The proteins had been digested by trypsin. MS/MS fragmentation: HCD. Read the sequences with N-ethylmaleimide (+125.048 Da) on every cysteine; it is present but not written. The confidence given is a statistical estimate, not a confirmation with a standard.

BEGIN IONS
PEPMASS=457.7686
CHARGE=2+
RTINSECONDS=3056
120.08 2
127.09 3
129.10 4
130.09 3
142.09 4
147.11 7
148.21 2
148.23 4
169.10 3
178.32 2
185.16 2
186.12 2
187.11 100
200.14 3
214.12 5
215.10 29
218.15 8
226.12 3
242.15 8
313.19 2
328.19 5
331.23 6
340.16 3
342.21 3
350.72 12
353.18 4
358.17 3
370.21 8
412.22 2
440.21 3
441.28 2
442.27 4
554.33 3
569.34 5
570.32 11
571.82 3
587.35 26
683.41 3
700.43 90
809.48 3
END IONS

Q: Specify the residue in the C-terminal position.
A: Lysine (K).

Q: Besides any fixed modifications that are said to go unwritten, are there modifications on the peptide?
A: No.

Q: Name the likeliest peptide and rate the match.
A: DVLQQLAK
Estimated probability: 95%

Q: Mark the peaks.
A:
m/z 129.10: y1-H2O+
m/z 130.09: y1-NH3+
m/z 147.11: y1+
m/z 187.11: a2+
m/z 200.14: y2-H2O+
m/z 215.10: b2+
m/z 218.15: y2+
m/z 242.15: internal LQ
m/z 313.19: internal QLA
m/z 328.19: b3+
m/z 331.23: y3+
m/z 342.21: y6-NH3++
m/z 350.72: y6++
m/z 370.21: internal LQQ
m/z 441.28: y4-H2O+
m/z 442.27: y4-NH3+
m/z 570.32: y5-NH3+
m/z 587.35: y5+
m/z 700.43: y6+

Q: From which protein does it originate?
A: Elongation factor 3 (Rt10032_c08g3424, A0A511KGA9, Rhodotorula toruloides), residues 436 to 443; the same sequence is also encoded elsewhere (other genes: 2).

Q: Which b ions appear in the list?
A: b2 and b3.

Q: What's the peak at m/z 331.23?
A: The ion y3+ accounts for m/z 331.23: the last 3 residues (LAK), charge 1+.

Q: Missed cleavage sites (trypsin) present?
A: There are none.